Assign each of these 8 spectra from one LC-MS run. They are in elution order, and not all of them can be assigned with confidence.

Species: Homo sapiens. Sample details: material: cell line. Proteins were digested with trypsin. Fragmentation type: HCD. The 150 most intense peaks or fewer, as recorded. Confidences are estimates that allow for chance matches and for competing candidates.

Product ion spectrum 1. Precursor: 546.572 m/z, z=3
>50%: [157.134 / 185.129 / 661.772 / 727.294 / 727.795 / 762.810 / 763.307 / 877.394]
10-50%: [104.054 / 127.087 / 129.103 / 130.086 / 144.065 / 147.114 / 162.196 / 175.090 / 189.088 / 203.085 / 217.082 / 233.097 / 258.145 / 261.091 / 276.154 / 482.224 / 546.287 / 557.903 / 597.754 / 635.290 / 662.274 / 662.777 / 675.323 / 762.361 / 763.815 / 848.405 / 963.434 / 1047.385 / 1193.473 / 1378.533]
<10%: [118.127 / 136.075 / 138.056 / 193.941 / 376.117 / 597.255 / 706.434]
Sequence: IAMEN[Deamidated]DDGRTEEEK
P(correct): 0.99
Alternative assignments: none found
Fragment assignments: 104.05: imm. M, 129.10: y1-H2O, 130.09: y1-NH3, 147.11: y1, 157.13: a2, 175.09: int(AM-CO), 185.13: b2, 203.09: int(AM), 233.10: int(ME-CO), 258.15: y2-H2O, 261.09: int(ME), 276.15: y2, 376.12: int(MEN[Deamidated]), 482.22: y8 2+, 597.26: y10 2+, 597.75: y10 2+ 13C, 635.29: y5, 661.77: y11 2+, 662.27: y11 2+ 13C, 662.78: y11 2+ 13C2, 727.29: y12 2+, 727.80: y12 2+ 13C, 762.81: y13 2+, 763.31: y13 2+ 13C, 763.82: y13 2+ 13C2, 848.41: y7, 963.43: y8, 1193.47: y10

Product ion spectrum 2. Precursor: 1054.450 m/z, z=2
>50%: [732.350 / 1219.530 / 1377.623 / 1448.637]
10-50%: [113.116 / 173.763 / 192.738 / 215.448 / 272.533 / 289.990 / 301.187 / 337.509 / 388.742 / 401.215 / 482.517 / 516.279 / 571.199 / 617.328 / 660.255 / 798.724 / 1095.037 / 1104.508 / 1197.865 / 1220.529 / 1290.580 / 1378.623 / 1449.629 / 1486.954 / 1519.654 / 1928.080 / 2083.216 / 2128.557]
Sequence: SEGEGEAASADDGSLN[Deamidated]TSGAGPK
P(correct): 0.90
Alternative assignments: none found
Fragment assignments: 301.19: y3, 516.28: y6, 571.20: b6-H2O, 617.33: y7, 660.26: b7, 732.35: y8, 1104.51: y12, 1219.53: y13, 1220.53: y13 13C, 1290.58: y14, 1377.62: y15, 1378.62: y15 13C, 1448.64: y16, 1449.63: y16 13C

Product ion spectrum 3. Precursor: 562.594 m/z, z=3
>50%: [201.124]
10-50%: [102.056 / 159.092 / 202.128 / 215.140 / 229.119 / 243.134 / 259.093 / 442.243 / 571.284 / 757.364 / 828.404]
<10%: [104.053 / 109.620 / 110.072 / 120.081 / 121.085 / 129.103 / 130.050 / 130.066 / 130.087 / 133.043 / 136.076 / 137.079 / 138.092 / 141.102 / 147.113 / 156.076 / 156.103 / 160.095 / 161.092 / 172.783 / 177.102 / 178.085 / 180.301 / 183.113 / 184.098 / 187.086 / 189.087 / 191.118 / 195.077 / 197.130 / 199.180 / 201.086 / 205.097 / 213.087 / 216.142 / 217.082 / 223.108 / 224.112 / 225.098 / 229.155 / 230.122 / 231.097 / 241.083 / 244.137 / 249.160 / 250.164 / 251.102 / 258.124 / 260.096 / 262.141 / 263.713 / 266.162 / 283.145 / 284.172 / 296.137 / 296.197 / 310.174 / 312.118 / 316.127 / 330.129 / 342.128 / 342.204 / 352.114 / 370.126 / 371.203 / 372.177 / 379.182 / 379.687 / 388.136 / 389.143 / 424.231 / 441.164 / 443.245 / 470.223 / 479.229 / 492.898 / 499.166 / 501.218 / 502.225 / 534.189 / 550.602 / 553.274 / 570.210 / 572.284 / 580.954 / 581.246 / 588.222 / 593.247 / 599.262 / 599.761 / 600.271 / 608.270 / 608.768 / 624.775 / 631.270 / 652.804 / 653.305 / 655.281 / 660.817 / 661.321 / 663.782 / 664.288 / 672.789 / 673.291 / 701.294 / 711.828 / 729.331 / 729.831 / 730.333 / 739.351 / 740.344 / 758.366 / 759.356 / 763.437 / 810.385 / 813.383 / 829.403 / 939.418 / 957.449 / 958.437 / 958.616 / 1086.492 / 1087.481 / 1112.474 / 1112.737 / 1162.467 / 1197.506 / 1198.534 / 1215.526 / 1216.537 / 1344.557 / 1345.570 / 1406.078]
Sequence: DLLEEEEAWEASHK
P(correct): 0.99
Alternative assignments: none found
Fragment assignments: 102.06: imm. E, 110.07: imm. H, 129.10: y1-H2O, 130.09: y1-NH3, 147.11: y1, 159.09: imm. W, 160.10: imm. W 13C, 177.10: y3-H2O 2+, 201.09: int(EA), 201.12: a2, 202.13: a2 13C, 215.14: int(LE-CO), 216.14: int(LE-CO) 13C, 225.10: int(SH), 229.12: b2, 230.12: b2 13C, 231.10: int(EE-CO), 241.08: int(EE-H2O), 243.13: int(LE), 244.14: int(LE) 13C, 258.12: int(AW), 259.09: int(EE), 260.10: int(EE) 13C, 266.16: y2-H2O, 284.17: y2, 296.14: int(ASH), 312.12: int(EEA-H2O), 330.13: int(EEA), 342.20: b3, 370.13: int(EEE-H2O), 371.20: y3, 372.18: int(LEE), 379.18: y6 2+, 379.69: y6 2+ 13C, 388.14: int(EEE), 389.14: int(EEE) 13C, 424.23: y4-H2O, 442.24: y4, 443.25: y4 13C, 470.22: y8-H2O 2+, 479.23: y8 2+, 501.22: int(LEEE), 502.23: int(LEEE) 13C, 553.27: y5-H2O, 571.28: y5, 572.28: y5 13C, 599.26: y10-H2O 2+, 599.76: y10-H2O 2+ 13C, 608.27: y10 2+, 608.77: y10 2+ 13C, 663.78: y11-H2O 2+, 664.29: y11-H2O 2+ 13C, 672.79: y11 2+, 673.29: y11 2+ 13C, 729.33: b6, 730.33: b6 13C, 739.35: y6-H2O, 740.34: y6-NH3, 757.36: y6, 758.37: y6 13C, 810.39: y7-H2O, 828.40: y7, 829.40: y7 13C, 957.45: y8, 1086.49: y9, 1197.51: y10-H2O, 1215.53: y10, 1216.54: y10 13C

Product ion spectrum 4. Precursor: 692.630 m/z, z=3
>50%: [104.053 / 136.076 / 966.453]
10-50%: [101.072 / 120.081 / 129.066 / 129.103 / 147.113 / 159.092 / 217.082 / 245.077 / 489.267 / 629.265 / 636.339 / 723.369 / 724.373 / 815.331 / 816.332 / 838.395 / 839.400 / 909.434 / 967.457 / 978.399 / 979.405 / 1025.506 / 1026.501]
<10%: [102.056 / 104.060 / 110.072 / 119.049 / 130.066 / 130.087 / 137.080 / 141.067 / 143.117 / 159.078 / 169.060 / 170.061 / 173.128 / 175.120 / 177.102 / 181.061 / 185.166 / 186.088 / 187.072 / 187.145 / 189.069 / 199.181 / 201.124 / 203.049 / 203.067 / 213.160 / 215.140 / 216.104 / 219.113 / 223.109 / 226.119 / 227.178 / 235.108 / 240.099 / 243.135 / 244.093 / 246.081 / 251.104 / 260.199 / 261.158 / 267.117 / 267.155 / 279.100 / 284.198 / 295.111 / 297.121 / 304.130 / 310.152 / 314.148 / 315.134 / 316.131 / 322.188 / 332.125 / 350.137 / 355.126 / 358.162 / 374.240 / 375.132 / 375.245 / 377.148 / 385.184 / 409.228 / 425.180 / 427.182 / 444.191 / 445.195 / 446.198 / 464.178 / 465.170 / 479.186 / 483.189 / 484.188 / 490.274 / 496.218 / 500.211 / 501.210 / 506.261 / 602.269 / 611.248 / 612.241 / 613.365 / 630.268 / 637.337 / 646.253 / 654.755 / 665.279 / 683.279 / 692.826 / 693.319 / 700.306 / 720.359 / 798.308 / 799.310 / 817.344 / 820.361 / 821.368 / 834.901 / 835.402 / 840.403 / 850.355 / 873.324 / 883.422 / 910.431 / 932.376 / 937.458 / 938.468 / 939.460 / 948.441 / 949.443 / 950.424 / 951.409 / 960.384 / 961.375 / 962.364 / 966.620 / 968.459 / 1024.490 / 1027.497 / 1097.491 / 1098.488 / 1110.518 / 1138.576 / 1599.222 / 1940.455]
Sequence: WEQGQADYMGADSFDNIK via the M+1 peak
P(correct): 0.90
Alternative assignments: none found
Fragment assignments: 101.07: imm. Q, 102.06: imm. E, 104.05: imm. M, 120.08: imm. F, 129.07: int(GA), 129.10: y1-H2O, 130.09: y1-NH3, 136.08: imm. Y, 137.08: imm. Y 13C, 147.11: y1, 159.08: int(AD-CO), 159.09: imm. W, 186.09: int(QG), 187.07: int(AD), 189.07: int(MG), 203.07: int(DS), 235.11: int(SF), 244.09: int(GAD), 251.10: int(DY-CO), 260.20: y2, 267.12: int(YM-CO), 279.10: int(DY), 295.11: int(YM), 314.15: int(QGQ), 316.13: b2, 350.14: int(ADY), 374.24: y3, 375.13: int(MGAD), 375.25: y3 13C, 377.15: int(FDN), 385.18: int(QGQA), 444.19: b3, 445.20: b3 13C, 464.18: int(SFDN), 489.27: y4, 490.27: y4 13C, 612.24: b5-NH3, 629.27: b5, 630.27: b5 13C, 636.34: y5, 637.34: y5 13C, 683.28: b6-NH3, 700.31: b6, 723.37: y6, 724.37: y6 13C, 798.31: b7-NH3, 799.31: b7-NH3 13C, 815.33: b7, 816.33: b7 13C, 838.40: y7, 839.40: y7 13C, 840.40: y7 13C2, 909.43: y8, 910.43: y8 13C, 948.44: y9-H2O, 949.44: y9-H2O 13C, 960.38: b8-H2O, 961.38: b8-NH3, 966.45: y9, 967.46: y9 13C, 968.46: y9 13C2, 978.40: b8, 979.41: b8 13C, 1097.49: y10, 1098.49: y10 13C

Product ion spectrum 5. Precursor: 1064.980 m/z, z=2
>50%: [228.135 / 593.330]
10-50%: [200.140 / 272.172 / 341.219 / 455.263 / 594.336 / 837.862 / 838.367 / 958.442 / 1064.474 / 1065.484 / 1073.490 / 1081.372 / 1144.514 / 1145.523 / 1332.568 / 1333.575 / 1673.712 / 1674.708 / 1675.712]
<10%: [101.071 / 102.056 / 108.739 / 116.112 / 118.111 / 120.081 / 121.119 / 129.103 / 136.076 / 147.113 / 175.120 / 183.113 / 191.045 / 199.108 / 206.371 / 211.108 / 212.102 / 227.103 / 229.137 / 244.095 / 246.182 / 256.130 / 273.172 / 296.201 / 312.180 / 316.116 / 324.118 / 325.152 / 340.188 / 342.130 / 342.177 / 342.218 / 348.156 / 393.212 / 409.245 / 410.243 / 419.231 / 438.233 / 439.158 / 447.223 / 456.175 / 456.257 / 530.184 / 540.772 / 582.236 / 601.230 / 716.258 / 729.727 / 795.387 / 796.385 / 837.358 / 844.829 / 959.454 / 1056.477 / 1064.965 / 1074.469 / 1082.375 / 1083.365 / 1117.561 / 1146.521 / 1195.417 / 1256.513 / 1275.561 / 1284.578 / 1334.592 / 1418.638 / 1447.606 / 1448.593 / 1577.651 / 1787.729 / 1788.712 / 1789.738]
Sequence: LNINPEDGMADYSDPSYVK via the M+1 peak
P(correct): 0.90
Alternative assignments: none found
Fragment assignments: 102.06: imm. E, 129.10: y1-H2O, 136.08: imm. Y, 147.11: y1, 199.11: int(PE-CO), 200.14: a2, 211.11: b2-NH3, 212.10: int(NP), 227.10: int(PE), 228.14: b2, 229.14: b2 13C, 246.18: y2, 324.12: int(PED-H2O), 341.22: b3, 342.13: int(PED), 342.18: int(NIN), 348.16: int(PSY), 409.25: y3, 438.23: b4-NH3, 447.22: int(PSYV), 455.26: b4, 456.18: int(NPED), 593.33: y5, 594.34: y5 13C, 601.23: int(PEDGMA), 795.39: y7, 796.39: b7, 837.36: y15 2+, 837.86: y15 2+ 13C, 838.37: y15 2+ 13C2, 958.44: y8, 959.45: y8 13C, 1073.49: y9, 1144.51: y10, 1145.52: y10 13C, 1146.52: y10 13C2, 1275.56: y11, 1332.57: y12, 1333.58: y12 13C, 1447.61: y13, 1673.71: y15, 1674.71: y15 13C, 1675.71: y15 13C2, 1787.73: y16

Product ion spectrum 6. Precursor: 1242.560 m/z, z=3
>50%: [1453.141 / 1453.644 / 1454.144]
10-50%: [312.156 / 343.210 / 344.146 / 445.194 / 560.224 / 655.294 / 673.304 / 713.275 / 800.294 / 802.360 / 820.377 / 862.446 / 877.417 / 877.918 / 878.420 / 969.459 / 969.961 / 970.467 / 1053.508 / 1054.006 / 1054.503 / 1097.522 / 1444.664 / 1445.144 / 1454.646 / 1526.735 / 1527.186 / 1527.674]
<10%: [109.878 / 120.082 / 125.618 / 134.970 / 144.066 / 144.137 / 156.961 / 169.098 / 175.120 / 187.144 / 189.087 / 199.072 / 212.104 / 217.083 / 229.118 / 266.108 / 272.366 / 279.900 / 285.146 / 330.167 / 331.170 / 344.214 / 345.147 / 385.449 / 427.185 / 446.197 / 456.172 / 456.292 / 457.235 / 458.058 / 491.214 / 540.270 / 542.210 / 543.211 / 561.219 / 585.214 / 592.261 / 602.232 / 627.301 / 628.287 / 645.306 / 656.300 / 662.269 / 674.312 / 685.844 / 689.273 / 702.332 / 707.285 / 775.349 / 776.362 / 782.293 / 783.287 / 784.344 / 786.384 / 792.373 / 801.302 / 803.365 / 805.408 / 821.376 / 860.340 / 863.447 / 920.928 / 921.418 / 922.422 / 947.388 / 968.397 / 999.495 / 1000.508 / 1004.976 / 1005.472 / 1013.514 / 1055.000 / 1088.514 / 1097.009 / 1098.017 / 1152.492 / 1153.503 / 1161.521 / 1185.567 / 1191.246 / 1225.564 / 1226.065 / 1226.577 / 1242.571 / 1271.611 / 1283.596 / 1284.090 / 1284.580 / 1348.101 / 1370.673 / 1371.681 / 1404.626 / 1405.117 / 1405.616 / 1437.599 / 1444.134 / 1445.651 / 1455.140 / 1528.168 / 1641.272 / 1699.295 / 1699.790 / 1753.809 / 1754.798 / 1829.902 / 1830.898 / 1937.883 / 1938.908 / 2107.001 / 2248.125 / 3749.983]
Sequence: DTLDDLFPNEDEQSPAPSPGGGDVSGQHGGYEIPAR via the M+1 peak
P(correct): 0.50
Alternative assignments: DTLDDLFPNEDEQ[Deamidated]SPAPSPGGGDVSGQHGGYEIPAR (0.40)
The extra dalton could be deamidation or an isotope peak.
Fragment assignments, assuming the first: 120.08: imm. F, 169.10: int(PA), 175.12: y1, 189.09: a2, 199.07: b2-H2O, 212.10: int(PN), 217.08: b2, 229.12: int(LD), 312.16: b3-H2O, 330.17: b3, 331.17: b3 13C, 343.21: y3, 344.15: int(LDD), 344.21: y3 13C, 345.15: int(LDD) 13C, 427.19: b4-H2O, 445.19: b4, 446.20: b4 13C, 456.17: int(PNED), 456.29: y4, 491.21: int(DDLF), 542.21: b5-H2O, 543.21: b5-H2O 13C, 560.22: b5, 585.21: int(PNEDE), 627.30: y12-H2O 2+, 645.31: a6, 655.29: b6-H2O, 656.30: b6-H2O 13C, 673.30: b6, 674.31: b6 13C, 685.84: y13 2+, 713.28: int(PNEDEQ), 792.37: a7, 802.36: b7-H2O, 803.37: b7-H2O 13C, 805.41: y7, 820.38: b7, 821.38: b7 13C, 862.45: y8, 863.45: y8 13C, 877.42: y18 2+, 877.92: y18 2+ 13C, 878.42: y18 2+ 13C2, 920.93: y19 2+, 969.46: y20 2+, 969.96: y20 2+ 13C, 970.47: y20 2+ 13C2, 999.50: y9, 1004.98: y21 2+, 1005.47: y21 2+ 13C, 1053.51: y22 2+, 1054.01: y22 2+ 13C, 1054.50: y22 2+ 13C2, 1055.00: y22 2+ 13C3, 1088.51: y23-NH3 2+, 1097.01: y23 2+, 1225.56: y25 2+, 1226.07: y25 2+ 13C, 1226.58: y25 2+ 13C2, 1271.61: y12, 1370.67: y13, 1371.68: y13 13C, 1404.63: y28 2+, 1405.12: y28 2+ 13C, 1405.62: y28 2+ 13C2, 1444.13: y29-H2O 2+, 1444.66: y29-NH3 2+, 1453.14: y29 2+, 1453.64: y29 2+ 13C, 1454.14: y29 2+ 13C2, 1454.65: y29 2+ 13C3, 1753.81: y18, 1754.80: y34 2+, 1937.88: y20

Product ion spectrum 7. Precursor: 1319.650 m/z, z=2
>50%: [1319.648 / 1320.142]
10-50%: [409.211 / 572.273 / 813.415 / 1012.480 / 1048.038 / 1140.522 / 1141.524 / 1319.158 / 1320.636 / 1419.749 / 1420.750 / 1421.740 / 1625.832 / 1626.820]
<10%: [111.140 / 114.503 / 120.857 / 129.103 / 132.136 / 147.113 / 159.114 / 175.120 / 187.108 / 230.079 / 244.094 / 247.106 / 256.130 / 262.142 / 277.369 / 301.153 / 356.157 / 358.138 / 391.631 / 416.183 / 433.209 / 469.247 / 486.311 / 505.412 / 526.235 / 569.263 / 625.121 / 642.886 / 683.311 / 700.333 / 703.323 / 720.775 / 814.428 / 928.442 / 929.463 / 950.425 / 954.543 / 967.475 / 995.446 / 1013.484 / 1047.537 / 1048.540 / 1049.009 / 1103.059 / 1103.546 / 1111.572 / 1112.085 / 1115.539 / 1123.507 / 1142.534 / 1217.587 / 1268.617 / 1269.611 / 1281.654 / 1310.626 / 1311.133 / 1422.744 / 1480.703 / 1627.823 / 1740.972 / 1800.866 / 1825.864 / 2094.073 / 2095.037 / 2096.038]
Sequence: SVNDQPSGNLPFLKPDDIQYFDK via the M+1 peak
P(correct): 0.90
Alternative assignments: none found
Fragment assignments: 129.10: y1-H2O, 147.11: y1, 159.11: a2, 187.11: b2, 230.08: int(ND), 244.09: int(DQ), 262.14: y2, 301.15: b3, 356.16: int(PSGN), 358.14: int(NDQ), 409.21: y3, 416.18: b4, 469.25: int(PSGNL), 486.31: int(PFLK), 526.24: b5-H2O, 569.26: int(PDDIQ), 572.27: y4, 683.31: y5-NH3, 700.33: y5, 813.42: y6, 928.44: y7, 995.45: b10-NH3, 1012.48: b10, 1013.48: b10 13C, 1047.54: y18 2+, 1048.04: y18 2+ 13C, 1048.54: y18 2+ 13C2, 1103.06: y19-NH3 2+, 1111.57: y19 2+, 1123.51: y9-NH3, 1140.52: y9, 1141.52: y9 13C, 1142.53: y9 13C2, 1217.59: y21-NH3 2+, 1268.62: y10, 1269.61: y10 13C, 1310.63: precursor-NH3 2+, 1311.13: precursor-NH3 2+ 13C, 1319.16: precursor 2+, 1625.83: y13, 2094.07: y18

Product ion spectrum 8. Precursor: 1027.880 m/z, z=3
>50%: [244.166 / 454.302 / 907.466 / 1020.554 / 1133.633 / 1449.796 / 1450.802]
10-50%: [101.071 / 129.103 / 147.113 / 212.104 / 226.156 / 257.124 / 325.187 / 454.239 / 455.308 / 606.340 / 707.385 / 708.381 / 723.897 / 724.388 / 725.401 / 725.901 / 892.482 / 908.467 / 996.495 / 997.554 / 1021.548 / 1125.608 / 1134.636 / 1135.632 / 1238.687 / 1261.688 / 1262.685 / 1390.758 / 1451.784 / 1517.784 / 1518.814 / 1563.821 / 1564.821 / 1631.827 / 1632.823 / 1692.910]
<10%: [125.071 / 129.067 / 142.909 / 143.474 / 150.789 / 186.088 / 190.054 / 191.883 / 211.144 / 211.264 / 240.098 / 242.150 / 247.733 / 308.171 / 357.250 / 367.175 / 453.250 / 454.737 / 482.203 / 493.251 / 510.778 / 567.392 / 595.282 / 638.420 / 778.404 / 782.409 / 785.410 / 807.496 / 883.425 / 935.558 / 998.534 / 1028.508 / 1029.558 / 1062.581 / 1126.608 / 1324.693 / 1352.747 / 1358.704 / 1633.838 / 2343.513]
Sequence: HGLANLTAELLQQGAN[Deamidated]PNLQTEEALPLPK
P(correct): 0.65
Alternative assignments: HGLANLTAELLQQ[Deamidated]GANPNLQTEEALPLPK (0.25)
Positional isomers that this scan does not fully resolve.
Fragment assignments, assuming the first: 101.07: imm. Q, 129.07: int(GA), 129.10: y1-H2O, 147.11: y1, 186.09: int(AN), 211.14: int(LP), 212.10: int(PN), 226.16: y2-H2O, 242.15: int(LQ), 244.17: y2, 257.12: int(QQ), 308.17: b3, 325.19: int(PNL), 357.25: y3, 454.24: b9 2+, 454.30: y4, 454.74: b9 2+ 13C, 455.31: y4 13C, 493.25: b5, 510.78: b10 2+, 567.39: y5, 606.34: b6, 638.42: y6, 707.39: b7, 723.90: b14 2+, 725.40: y13 2+, 725.90: y13 2+ 13C, 907.47: b9, 908.47: b9 13C, 997.55: y9, 1020.55: b10, 1021.55: b10 13C, 1125.61: y10, 1126.61: y10 13C, 1133.63: b11, 1134.64: b11 13C, 1135.63: b11 13C2, 1238.69: y11, 1261.69: b12, 1262.69: b12 13C, 1352.75: y12, 1449.80: y13, 1450.80: y13 13C, 1517.78: b15, 1564.82: y14, 1692.91: y16